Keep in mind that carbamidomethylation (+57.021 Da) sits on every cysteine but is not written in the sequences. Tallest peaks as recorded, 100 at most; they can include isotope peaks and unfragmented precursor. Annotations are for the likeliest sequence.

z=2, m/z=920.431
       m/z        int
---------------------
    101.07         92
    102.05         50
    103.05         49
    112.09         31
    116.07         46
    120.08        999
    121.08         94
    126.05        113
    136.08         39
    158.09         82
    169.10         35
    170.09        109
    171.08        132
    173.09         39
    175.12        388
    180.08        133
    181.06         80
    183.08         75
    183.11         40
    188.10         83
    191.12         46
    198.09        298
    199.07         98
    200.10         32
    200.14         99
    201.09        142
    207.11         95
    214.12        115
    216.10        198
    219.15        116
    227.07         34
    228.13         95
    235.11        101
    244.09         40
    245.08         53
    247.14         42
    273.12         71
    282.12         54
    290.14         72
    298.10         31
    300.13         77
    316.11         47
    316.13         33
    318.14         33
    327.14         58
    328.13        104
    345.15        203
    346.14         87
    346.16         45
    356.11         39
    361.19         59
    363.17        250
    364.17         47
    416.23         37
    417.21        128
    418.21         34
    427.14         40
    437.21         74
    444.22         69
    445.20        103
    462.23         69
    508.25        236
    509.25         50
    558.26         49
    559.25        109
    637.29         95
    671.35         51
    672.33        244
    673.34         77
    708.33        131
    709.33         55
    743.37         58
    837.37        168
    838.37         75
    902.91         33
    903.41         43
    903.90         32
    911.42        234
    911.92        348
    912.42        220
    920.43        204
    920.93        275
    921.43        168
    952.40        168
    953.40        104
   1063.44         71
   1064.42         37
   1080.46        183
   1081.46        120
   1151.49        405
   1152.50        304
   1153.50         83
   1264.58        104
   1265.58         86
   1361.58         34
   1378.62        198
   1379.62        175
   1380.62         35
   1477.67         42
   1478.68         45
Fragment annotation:
120.08	imm. F
1151.49	y10
175.12	y1
911.92	prec-18(2+) 13C
1152.50	y10 13C
198.09	b2-18
920.93	prec(2+) 13C
363.17	b3
672.33	b6-17
508.25	y4
911.42	prec-18(2+)
912.42	prec-18(2+) 13C2
920.43	prec(2+)
345.15	b3-18
216.10	b2
1378.62	y12
1080.46	y9
1379.62	y12 13C
837.37	y7
921.43	prec(2+) 13C2
952.40	y8
201.09	int. EA
708.33	y6
1081.46	y9 13C
219.15	int. FV-28
214.12	int. VN
559.25	b5-17
1264.58	y11
953.40	y8 13C
445.20	b4-17
235.11	int. SF
200.14	int. NL-28
199.07	b2-17
637.29	y5
228.13	int. NL
207.11	int. SF-28
121.08	imm. F 13C
101.07	a1
346.14	b3-17
1265.58	y11 13C
1153.50	y10 13C2
188.10	a2
158.09	y1-17
673.34	b6-17 13C
838.37	y7 13C
183.08	int. EA-18
437.21	y3
290.14	y2
1063.44	y9-17
273.12	y2-17
444.22	b4-18
462.23	b4
361.19	int. FVN
743.37	b7-17
709.33	y6 13C
245.08	int. DE
671.35	b6-18
102.05	imm. E
509.25	y4 13C
558.26	b5-18
316.11	int. DEA
364.17	b3 13C
346.16	b3-18 13C
247.14	int. FV
244.09	int. QD
173.09	int. EA-28
1380.62	y12 13C2
227.07	int. DE-18
1361.58	y12-17
200.10	int. AQ
298.10	int. DEA-18
112.09	imm. R-17
Proposed peptides:
#1 QSFVNLAQDEAEAFDR (99%)
Modified residues: none
Matched intensity: 85%
Cleavages seen: 14 of 15
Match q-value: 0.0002
Order taken from the database: Q1-S2

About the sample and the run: Organism: Brugia malayi. Worm lysis in SDS/DTT, FASP trypsin digestion, optional Fbs1-GYR N-glycopeptide enrichment, PNGase F deglycosylation in 18O water; nanoLC C18 (Aurora 25 cm) 180 min gradient, Q Exactive, top-10 stepped-energy HCD, technical triplicates. The sample: material: microfilariae; time: microfilariae; treatment: PNGase F deglycosylation in 18O water; extract: total tryptic peptides (no enrichment). The peptides come from proteins digested with trypsin. The fragmentation method was HCD, and the measurements were made on Q Exactive.